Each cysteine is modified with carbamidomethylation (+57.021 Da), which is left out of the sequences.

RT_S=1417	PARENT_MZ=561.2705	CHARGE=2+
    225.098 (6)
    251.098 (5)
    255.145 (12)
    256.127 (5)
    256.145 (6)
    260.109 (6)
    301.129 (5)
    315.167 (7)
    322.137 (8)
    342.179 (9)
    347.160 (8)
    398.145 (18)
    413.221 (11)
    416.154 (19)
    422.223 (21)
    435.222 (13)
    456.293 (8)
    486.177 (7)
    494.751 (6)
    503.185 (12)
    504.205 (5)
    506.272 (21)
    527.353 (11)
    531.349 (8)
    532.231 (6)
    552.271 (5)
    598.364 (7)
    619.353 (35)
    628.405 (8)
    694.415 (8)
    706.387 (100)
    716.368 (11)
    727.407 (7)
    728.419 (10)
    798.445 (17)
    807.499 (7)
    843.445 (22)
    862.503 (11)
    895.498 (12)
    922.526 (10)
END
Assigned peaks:
506.272	y4
619.353	y5
706.387	y6
843.445	y7
422.223	y7++
416.154	b3
503.185	b4
255.145	y2-NH3
342.179	y3-NH3
413.221	y7-H2O++
494.751	y8-H2O++
398.145	b3-H2O
251.098	a2
552.271	parent-H2O++
225.098	HS internal
301.129	YH internal
435.222	SLFS internal
Candidate peptides:
1. DYHSLFSPR [99%]
PTMs: none | Elemental formula: C51H72N14O15 | Error: -3.3 ppm | Matched intensity: 63% | Bond coverage: 4 of 8 | Taxon: Mus musculus | Measured neutral mass: 1120.526 Da | Residues whose order the peaks leave open: D1-Y2, F6-R9

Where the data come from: Origin (species): Mus musculus. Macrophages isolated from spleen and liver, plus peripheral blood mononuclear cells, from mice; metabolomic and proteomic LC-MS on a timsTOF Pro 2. The sample: material: spleen macrophages; health: beta-thalassemia; genotype: Hbbth3/+ (heterozygous beta1/beta2 globin deletion). Protease used: trypsin. Instrument used: timsTOF Pro 2.